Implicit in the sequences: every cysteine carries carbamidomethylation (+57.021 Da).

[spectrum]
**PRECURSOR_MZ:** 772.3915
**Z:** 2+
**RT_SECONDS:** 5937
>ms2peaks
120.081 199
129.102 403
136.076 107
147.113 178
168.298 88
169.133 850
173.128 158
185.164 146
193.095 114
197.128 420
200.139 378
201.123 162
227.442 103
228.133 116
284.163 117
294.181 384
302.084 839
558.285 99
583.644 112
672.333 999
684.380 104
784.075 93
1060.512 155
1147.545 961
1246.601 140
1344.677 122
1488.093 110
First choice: ISPVSNDFSGFVFK
Estimated confidence: confident
Modifications: none | Calculated monoisotopic mass: 1542.7718 Da | Error: -2.2 ppm | Explained intensity: 68% | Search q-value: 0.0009 | From protein: Peptide chain release factor 3 (prfC, A0A3S6QVM1) | Location: 289-302 | Measured neutral mass: 1542.768 Da | Stretches of unproven order: I1-S2, N6-F8, S9-V12
What each peak is: 147.113 y1+ +K, 294.181 y2+ +F, 684.380 y6+, 1060.512 y9+ +NDF, 1147.545 y10+ +S, 1246.601 y11+ +V, 672.333 y12++ +P, 201.123 b2+ +IS, 129.102 y1-H2O+, 173.128 a2+, 169.133 PV-CO internal, 197.128 PV internal, 284.163 SPV internal, 120.081 imm. F

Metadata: Label-free proteomics of water kefir lactic acid bacteria (Lactobacillus nagelii and Lactobacillus hordei) grown alone or in co-culture with Saccharomyces cerevisiae, to predict metabolic exchange between bacteria and yeast. Cultures were grown in water kefir medium for 10 h in triplicate; this dataset holds a single-culture L. hordei run. Digested with trypsin. Data were collected with HCD fragmentation on Q Exactive HF.